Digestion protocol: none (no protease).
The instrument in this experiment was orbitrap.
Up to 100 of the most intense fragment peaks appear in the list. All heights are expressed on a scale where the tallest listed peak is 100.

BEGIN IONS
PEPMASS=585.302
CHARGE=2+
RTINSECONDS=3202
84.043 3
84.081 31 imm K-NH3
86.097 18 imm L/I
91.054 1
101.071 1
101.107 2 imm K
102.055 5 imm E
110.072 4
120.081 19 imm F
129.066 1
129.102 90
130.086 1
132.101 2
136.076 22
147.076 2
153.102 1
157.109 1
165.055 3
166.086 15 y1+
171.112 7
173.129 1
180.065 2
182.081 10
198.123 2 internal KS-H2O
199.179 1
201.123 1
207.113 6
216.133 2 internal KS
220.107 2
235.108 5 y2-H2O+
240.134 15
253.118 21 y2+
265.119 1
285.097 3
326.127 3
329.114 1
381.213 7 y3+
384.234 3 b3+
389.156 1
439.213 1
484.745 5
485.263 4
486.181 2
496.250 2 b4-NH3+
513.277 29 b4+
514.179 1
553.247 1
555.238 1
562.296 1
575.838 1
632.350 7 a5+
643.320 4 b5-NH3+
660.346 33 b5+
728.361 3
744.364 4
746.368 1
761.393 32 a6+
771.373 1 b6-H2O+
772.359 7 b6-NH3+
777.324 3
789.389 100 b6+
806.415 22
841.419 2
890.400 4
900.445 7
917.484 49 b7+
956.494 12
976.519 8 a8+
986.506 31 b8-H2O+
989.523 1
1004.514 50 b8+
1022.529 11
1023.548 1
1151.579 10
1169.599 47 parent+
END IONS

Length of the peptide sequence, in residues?
9 residues in total.

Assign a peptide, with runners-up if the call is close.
{"RINEFEKSF": "99%"}

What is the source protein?
Protein prune homolog 2 (PRUNE2, Q8WUY3), residues 1606 to 1614.

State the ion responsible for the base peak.
The peak at m/z 789.389 belongs to b6+, i.e. the first 6 residues (RINEFE), charge 1+.

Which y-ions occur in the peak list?
y1, y2 and y3.